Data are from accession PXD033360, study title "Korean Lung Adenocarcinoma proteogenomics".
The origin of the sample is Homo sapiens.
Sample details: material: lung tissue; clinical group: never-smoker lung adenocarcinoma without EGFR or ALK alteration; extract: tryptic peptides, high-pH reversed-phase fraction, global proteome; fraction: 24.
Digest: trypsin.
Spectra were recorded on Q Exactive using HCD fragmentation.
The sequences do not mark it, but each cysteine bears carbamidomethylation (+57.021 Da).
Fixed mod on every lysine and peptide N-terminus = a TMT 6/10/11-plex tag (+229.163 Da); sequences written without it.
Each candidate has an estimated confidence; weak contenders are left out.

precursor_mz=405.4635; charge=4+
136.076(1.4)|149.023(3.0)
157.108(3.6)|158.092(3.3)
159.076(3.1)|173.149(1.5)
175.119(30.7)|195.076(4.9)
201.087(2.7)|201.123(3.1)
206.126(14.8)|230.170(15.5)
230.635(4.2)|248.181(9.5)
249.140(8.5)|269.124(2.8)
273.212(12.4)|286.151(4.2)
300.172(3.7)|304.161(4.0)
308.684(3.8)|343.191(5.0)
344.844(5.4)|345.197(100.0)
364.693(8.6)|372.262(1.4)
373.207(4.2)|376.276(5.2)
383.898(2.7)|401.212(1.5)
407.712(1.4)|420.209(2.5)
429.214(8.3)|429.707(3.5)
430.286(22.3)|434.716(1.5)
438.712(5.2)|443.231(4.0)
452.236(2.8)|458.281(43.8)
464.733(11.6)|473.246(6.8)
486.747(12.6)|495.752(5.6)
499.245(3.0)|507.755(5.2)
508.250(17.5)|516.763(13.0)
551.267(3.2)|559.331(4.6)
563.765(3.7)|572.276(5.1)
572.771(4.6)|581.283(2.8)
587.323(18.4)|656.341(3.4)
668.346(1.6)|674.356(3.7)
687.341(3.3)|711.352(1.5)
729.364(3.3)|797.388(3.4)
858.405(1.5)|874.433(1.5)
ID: DLESAEERRER
P(correct): 0.99
Modifications: only the fixed ones
Molecular formula: C62[13C]4H112N21[15N]O25
Precursor error: -1.5 ppm
Protein match: 26S proteasome non-ATPase regulatory subunit 3 (PSMD3, O43242)
Taxon: Homo sapiens
Measured neutral mass: 1617.825 Da
Peak identities: {"345.197": "b1", "458.281": "b2", "175.119": "y1", "430.286": "a2", "587.323": "b3", "508.250": "y8-NH3++", "230.170": "tag ion", "206.126": "y4+++", "516.763": "y8++", "464.733": "y7-NH3++", "364.693": "y5-NH3++", "249.140": "y5+++", "429.214": "y6-NH3++", "473.246": "y7++", "344.844": "y8+++", "507.755": "y8-H2O++", "572.276": "y9-H2O++", "572.771": "y9-NH3++", "559.331": "a3", "230.635": "y3++", "286.151": "y2-H2O", "373.207": "y5++", "304.161": "y2", "443.231": "y3-NH3", "308.684": "y4++", "300.172": "y4-NH3++", "674.356": "b4", "157.108": "y1-H2O", "656.341": "b4-H2O", "158.092": "y1-NH3", "159.076": "int(SA)", "581.283": "y9++", "201.087": "int(AE)", "401.212": "parent-NH3++++", "874.433": "b6"}